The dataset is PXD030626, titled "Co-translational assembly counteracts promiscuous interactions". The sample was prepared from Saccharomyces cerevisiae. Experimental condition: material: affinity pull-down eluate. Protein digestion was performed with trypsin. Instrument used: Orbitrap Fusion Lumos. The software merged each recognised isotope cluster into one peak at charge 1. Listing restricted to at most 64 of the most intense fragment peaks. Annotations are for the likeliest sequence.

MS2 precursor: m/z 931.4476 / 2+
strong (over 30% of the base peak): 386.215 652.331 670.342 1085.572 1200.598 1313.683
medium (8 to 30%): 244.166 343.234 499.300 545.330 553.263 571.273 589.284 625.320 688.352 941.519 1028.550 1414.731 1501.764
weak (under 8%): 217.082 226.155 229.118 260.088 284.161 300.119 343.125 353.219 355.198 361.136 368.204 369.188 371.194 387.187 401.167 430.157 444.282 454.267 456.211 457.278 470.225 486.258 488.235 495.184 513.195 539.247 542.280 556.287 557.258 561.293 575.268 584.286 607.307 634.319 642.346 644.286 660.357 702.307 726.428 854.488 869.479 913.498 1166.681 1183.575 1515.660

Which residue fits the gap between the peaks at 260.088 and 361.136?
A difference of 101.048 is observed; it matches threonine (T), residue mass 101.048.

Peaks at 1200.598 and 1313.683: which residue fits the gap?
For a gap of 113.085, the match is leucine or isoleucine (L/I), with residue mass 113.084.

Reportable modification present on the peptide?
No, none.

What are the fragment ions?
386.22 -> y(3) | 499.30 -> y(4) | 726.43 -> y(6) | 854.49 -> y(7) | 941.52 -> y(8) | 1028.55 -> y(9) | 1085.57 -> y(10) | 1200.60 -> y(11) | 1313.68 -> y(12) | 1414.73 -> y(13) | 1501.76 -> y(14) | 260.09 -> b(3) | 361.14 -> b(4) | 368.20 -> y(3)-H2O | 369.19 -> y(3)-NH3 | 1183.58 -> y(11)-NH3 | 343.13 -> b(4)-H2O | 430.16 -> b(5)-H2O | 644.29 -> b(7)-H2O | 217.08 -> int. DT | 229.12 -> int. LD | 387.19 -> int. TLDG

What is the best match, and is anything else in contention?
SGDTSTLDGSSQNIIPNR
How sure: very strong, 99%
Runners-up: none